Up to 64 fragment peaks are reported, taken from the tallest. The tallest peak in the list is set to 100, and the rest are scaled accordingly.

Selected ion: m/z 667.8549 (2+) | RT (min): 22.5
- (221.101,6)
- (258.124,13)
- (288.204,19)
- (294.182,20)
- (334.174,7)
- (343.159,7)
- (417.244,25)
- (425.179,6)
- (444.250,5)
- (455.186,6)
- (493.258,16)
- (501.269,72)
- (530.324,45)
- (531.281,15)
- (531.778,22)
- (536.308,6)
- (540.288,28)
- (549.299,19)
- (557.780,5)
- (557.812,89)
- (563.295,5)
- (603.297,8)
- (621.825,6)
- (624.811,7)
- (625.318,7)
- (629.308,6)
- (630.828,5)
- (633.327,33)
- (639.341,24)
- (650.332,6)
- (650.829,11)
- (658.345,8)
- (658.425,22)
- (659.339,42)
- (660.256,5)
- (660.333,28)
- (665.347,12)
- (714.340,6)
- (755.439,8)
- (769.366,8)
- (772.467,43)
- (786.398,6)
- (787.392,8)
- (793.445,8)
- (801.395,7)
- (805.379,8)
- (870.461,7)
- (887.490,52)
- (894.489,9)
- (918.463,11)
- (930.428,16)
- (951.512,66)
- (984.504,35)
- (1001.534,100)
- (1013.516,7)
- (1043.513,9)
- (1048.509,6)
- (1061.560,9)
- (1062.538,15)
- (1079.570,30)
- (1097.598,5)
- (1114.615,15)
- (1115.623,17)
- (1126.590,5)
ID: GYINDNKIELR, probability 0.99
Elemental formula: C58H95N17O19 | Precursor mass error: -2.8 ppm | Explained intensity: 58% | Cleavages seen: 9 of 10 | Measured neutral mass: 1333.695 Da | Order taken from the database: L10-R11
Assignments: 1001.53 (y8), 557.81 (y9++), 501.27 (y8++), 887.49 (y7), 530.32 (y4), 772.47 (y6), 659.34 (prec-NH3++), 984.50 (y8-NH3), 417.24 (y3), 639.34 (y10++), 658.43 (y5), 288.20 (y2), 549.30 (y9-NH3++), 1115.62 (y9 isotope), 1114.62 (y9), 918.46 (b8), 755.44 (y6-NH3), 805.38 (b7), 334.17 (b3), 870.46 (y7-NH3), 343.16 (internal IND), 1097.60 (y9-NH3), 444.25 (y7++), 630.83 (y10-NH3++), 660.26 (b6-NH3)
Probably co-isolated: AWQGTKEEIFK, 2+, precursor 668.85. Ions: 258.12 (b2), 294.18 (y2), 536.31 (y4), 665.35 (y5), 793.45 (y6), 894.49 (y7), 930.43 (b8), 951.51 (y8), 1043.51 (b9), 1079.57 (y9)

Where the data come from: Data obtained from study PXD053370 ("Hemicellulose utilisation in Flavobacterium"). Biological source: Flavobacterium sp. F52. The sample: strain: DSM2064 (UW101); material: whole cells; medium: minimal A medium with xyloglucan. Proteolytic enzyme: trypsin. MS instrument: Orbitrap Fusion.